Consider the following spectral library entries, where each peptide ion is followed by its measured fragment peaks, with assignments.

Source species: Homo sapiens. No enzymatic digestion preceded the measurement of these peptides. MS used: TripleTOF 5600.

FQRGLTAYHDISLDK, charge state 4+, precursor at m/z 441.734
110.07	373	imm H
120.08	485	imm F
130.09	120	y(1)-NH3
136.08	225	imm Y
147.11	111	y(1)
202.11	126	?
253.09	160	?
257.19	170	?
262.14	240	y(2)
431.24	203	?
462.26	160	y(4)
574.34	129	a(5)
574.36	128	?
585.38	104	?
599.37	105	?
602.33	115	b(5)
627.36	114	?
668.44	144	?
668.46	120	?
690.38	107	y(6)
690.39	109	?
762.42	175	?
790.44	109	?
827.43	203	y(7)
853.56	132	?
882.46	999	p++
882.57	761	?
990.49	108	y(8)
1007.49	108	?
1024.47	103	?
1025.47	134	?
1162.58	144	y(10)
1322.93	286	?
1602.90	188	?
1616.82	199	y(14)
1616.87	334	?
1746.91	237	?
1763.91	815	p
1763.99	237	?
1764.05	398	?
Posterior probability: 0.99